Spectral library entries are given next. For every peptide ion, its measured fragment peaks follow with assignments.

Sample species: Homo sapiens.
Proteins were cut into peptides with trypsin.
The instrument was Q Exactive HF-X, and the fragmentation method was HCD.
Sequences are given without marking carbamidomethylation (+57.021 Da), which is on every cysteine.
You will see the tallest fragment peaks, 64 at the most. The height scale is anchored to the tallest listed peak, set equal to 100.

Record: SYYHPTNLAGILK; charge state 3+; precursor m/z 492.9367
108.140 5
110.073 33 immonium H
112.211 5
120.082 18
129.103 16 y1-H2O
130.087 9 y1-NH3
136.077 52 immonium Y
147.114 17 y1
152.931 5
166.062 14
173.129 6
176.529 5
178.087 12
223.109 100 a2
235.121 6 int HP
242.153 7 int LAG
251.104 9 b2
260.199 18 y2
273.136 11 int YH-CO
284.104 15
301.131 50 int YH
301.286 25
301.327 10
364.713 6
430.303 11 y4
474.837 9
501.338 9 y5
532.318 10 y10++
706.795 6
863.374 9 b7
926.579 41 y9
937.368 6
How sure: 0.99

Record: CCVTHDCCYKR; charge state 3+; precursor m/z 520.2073
110.072 40 immonium H
116.017 33
129.102 38
133.043 82 a1
138.055 20
139.051 18
175.119 81 y1
178.065 100
200.174 12
204.084 21
213.034 20
239.115 25 int TH
299.063 45
300.062 46
301.279 31
301.321 51
303.213 16 y2
304.041 17
321.069 53 b2
393.674 28 y5++
416.039 18
451.182 18 y6++
466.280 24 y3
484.287 22
493.293 32
501.764 50
508.540 19
514.201 21 p-H2O+++
514.533 63 p-NH3+++
570.241 93 y8++
619.773 66 y9++
626.309 19 y4
699.787 19 y10++
700.292 27 y10++ 13C
786.336 31 y5
901.362 54 y6
1038.427 19 y7
1091.364 21
How sure: 0.99

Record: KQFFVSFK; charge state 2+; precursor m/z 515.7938
101.072 10 immonium Q
101.108 5 a1
102.056 5
110.072 15
120.082 55 immonium F
129.067 5
129.092 5
129.103 100 y1-H2O
130.087 19 y1-NH3
136.076 17
147.114 41 y1
157.062 6
159.092 7
171.077 8
173.094 8
173.129 8
175.073 7
175.120 15
177.103 13
183.078 5
187.110 10
187.144 7
200.141 9
201.124 8
202.083 21
203.067 5
205.099 8
212.760 9
215.141 7
222.126 5
239.152 12 b2-H2O
240.135 13 b2-NH3
249.161 9
257.163 6 b2
272.173 6
274.189 10
276.136 6
276.171 5 y2-H2O
277.155 6 y2-NH3
284.126 5
292.140 5
294.181 18 y2
295.148 7
301.190 7
301.310 11
351.205 8
381.216 28 y3
386.218 5 b3-H2O
423.205 8 int QFF
477.244 5
480.283 11 y4
488.267 7
497.264 5
507.284 11 p-NH3++
523.247 6
531.751 8
565.305 7
612.313 6
627.351 8 y5
725.382 6
755.351 12
774.425 32 y6
885.460 18 y7-NH3
902.490 20 y7
How sure: 0.99

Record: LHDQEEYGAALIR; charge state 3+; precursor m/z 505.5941
100.947 10
101.072 13 immonium Q
101.934 9
102.056 25 immonium E
110.072 13 immonium H
120.082 36
129.103 23
133.277 10
136.077 100 immonium Y
147.115 10
153.062 9
154.086 17
162.092 9
175.120 36 y1
180.103 13
188.109 17
206.119 41
221.096 12
232.135 16
239.141 17
250.145 52
265.156 17
288.204 10 y2
291.172 39
301.291 83
301.332 23
317.188 40
335.198 41
396.181 11
401.289 20 y3
402.241 31
403.249 14
420.252 69
447.131 10
472.328 39 y4
487.297 46
543.368 23 y5
600.386 56 y6
623.282 27 b5
637.317 11
684.176 10
726.727 10
752.320 23 b6
763.454 24 y7
1492.030 11
How sure: 0.99